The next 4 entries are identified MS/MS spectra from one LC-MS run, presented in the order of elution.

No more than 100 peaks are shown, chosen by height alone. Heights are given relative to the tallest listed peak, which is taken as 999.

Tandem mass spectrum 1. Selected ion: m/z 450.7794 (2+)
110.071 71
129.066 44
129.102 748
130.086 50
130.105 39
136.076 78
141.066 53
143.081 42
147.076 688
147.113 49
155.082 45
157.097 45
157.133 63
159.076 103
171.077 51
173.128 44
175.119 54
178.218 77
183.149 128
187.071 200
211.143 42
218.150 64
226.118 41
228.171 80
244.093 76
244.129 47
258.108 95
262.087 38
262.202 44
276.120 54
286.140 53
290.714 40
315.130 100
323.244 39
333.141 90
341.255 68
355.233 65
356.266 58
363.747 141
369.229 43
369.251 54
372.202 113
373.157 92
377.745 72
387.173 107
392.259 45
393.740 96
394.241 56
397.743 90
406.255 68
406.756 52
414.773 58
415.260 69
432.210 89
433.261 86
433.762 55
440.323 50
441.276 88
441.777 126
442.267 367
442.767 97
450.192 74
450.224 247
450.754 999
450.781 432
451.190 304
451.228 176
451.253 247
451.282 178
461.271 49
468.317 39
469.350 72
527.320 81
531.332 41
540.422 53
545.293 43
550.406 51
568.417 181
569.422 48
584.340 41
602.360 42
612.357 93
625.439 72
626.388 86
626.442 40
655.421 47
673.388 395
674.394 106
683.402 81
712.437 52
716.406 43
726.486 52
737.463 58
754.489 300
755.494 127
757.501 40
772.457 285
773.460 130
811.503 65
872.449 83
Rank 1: KVKLVGEGA 99%
Modified residues: none; Backbone bonds with an ion: 8 of 8; Source protein: Probable E3 ubiquitin-protein ligase HERC1 (HERC1, Q15751)
Fragment annotation:
147.076,y2
276.120,y3
333.141,y4
432.210,y5
545.293,y6
673.388,y7
772.457,y8
228.171,b2
356.266,b3
469.350,b4
568.417,b5
625.439,b6
754.489,b7
377.745,b7++
811.503,b8
406.255,b8++
129.066,y2-H2O
258.108,y3-H2O
315.130,y4-H2O
211.143,b2-NH3
550.406,b5-H2O
737.463,b7-NH3
369.229,b7-NH3++
397.743,b8-NH3++
540.422,a5
726.486,a7
441.777,p-H2O++
442.267,p-NH3++
450.781,p++
129.102,int(VG-CO)
157.097,int(VG)
159.076,int(GE-CO)
187.071,int(GE)
244.093,int(GEG)
286.140,int(VGE)
341.255,int(VKL)
440.323,int(VKLV)
130.105,int(VG-CO) isotope
406.756,b8++ isotope
442.767,p-NH3++ isotope
569.422,b5 isotope
626.442,b6 isotope
674.394,y7 isotope
755.494,b7 isotope
773.460,y8 isotope

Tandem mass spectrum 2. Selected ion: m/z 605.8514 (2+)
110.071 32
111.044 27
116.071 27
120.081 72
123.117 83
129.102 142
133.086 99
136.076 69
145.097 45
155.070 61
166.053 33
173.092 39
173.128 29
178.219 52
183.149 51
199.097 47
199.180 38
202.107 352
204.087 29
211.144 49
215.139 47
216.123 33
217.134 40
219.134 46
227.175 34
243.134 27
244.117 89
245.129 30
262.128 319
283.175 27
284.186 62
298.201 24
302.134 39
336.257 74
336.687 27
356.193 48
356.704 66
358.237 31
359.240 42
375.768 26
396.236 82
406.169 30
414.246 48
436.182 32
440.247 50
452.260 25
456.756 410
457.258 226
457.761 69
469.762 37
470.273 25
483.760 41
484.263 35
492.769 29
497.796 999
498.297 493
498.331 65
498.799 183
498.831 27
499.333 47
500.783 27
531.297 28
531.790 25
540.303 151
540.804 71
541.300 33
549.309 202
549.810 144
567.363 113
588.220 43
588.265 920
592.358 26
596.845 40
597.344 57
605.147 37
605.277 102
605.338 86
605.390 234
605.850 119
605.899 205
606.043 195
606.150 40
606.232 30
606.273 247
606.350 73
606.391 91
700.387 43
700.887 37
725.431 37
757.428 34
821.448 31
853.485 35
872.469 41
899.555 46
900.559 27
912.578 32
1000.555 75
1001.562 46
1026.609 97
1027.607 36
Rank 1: LPFQKIQHSI 90%
Modified residues: none; Backbone bonds with an ion: 7 of 9; Source protein: Nuclear transport factor 2 (NUTF2, P61970)
Fragment annotation:
219.134,y2
356.193,y3
725.431,y6
853.485,y7
1000.555,y8
500.783,y8++
549.309,y9++
211.144,b2
540.303,b9++
531.297,b9-H2O++
531.790,b9-NH3++
183.149,a2
596.845,p-H2O++
605.850,p++
110.071,Imm-H
120.081,Imm-F
540.804,b9++ isotope
549.810,y9++ isotope
597.344,p-H2O++ isotope
1001.562,y8 isotope

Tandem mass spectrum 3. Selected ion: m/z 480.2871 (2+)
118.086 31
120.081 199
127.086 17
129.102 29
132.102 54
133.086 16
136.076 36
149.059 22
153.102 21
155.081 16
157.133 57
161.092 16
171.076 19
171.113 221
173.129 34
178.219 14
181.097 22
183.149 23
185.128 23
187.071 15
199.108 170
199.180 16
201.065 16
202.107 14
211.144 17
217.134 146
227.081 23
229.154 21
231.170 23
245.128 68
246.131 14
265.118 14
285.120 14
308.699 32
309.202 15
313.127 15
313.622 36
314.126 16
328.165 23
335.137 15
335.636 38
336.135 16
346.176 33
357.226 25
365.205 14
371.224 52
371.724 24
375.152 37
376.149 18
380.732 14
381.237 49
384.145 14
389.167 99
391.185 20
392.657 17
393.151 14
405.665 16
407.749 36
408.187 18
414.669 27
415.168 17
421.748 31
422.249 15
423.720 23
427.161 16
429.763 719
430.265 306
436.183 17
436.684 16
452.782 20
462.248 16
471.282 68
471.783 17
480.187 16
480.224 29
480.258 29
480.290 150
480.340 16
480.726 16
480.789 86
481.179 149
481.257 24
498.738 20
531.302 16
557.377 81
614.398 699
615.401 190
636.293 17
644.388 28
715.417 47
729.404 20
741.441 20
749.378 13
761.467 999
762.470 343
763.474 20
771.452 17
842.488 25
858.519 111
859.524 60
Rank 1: TPFGGRLLV 99%
Modified residues: none; Backbone bonds with an ion: 6 of 8; Source protein: FLYWCH-type zinc finger-containing protein 1 (FLYWCH1, Q4VC44)
Fragment annotation:
118.086,y1
231.170,y2
557.377,y5
614.398,y6
761.467,y7
381.237,y7++
858.519,y8
429.763,y8++
199.108,b2
346.176,b3
729.404,b7
365.205,b7++
842.488,b8
421.748,b8++
181.097,b2-H2O
328.165,b3-H2O
171.113,a2
471.282,p-H2O++
480.290,p++
217.134,int(PF-CO)
245.128,int(PF)
120.081,Imm-F
246.131,int(PF) isotope
422.249,b8++ isotope
430.265,y8++ isotope
471.783,p-H2O++ isotope
480.789,p++ isotope
615.401,y6 isotope
762.470,y7 isotope
763.474,y7 2nd isotope
859.524,y8 isotope

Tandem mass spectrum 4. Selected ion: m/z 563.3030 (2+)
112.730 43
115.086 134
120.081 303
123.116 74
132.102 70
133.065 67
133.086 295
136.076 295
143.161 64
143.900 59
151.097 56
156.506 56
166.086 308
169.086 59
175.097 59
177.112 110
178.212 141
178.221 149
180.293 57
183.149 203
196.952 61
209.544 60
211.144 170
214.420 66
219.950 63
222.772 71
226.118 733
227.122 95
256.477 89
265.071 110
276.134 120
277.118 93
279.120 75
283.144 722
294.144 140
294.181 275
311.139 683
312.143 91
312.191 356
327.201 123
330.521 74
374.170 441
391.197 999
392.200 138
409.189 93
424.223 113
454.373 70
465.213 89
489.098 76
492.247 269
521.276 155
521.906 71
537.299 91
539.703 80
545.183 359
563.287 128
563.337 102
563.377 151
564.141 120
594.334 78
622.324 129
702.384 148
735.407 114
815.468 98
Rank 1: YFLPITPQF 99%
Modified residues: none; Backbone bonds with an ion: 7 of 8; Source protein: Carbamoyl-phosphate synthase [ammonia], mitochondrial (CPS1, P31327)
Fragment annotation:
166.086,y1
294.144,y2
391.197,y3
492.247,y4
702.384,y6
815.468,y7
311.139,b2
424.223,b3
521.276,b4
735.407,b6
276.134,y2-H2O
277.118,y2-NH3
374.170,y3-NH3
283.144,a2
183.149,int(LP-CO)
211.144,int(LP)
226.118,int(PQ)
294.181,int(PIT-H2O)
312.191,int(PIT)
537.299,int(PITPQ)
120.081,Imm-F
136.076,Imm-Y
227.122,int(PQ) isotope
312.143,b2 isotope
392.200,y3 isotope

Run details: The sample originates from Homo sapiens. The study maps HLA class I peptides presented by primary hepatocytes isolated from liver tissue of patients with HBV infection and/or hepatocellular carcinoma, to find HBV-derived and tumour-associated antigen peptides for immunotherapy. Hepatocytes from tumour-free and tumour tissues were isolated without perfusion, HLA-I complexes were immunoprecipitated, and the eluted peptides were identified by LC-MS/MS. The sample: extract: HLA-I bound peptides (immunoprecipitation). The experiment did not involve protease digestion of the sample. The instrument in this experiment was Orbitrap Fusion Lumos; ions were fragmented by HCD.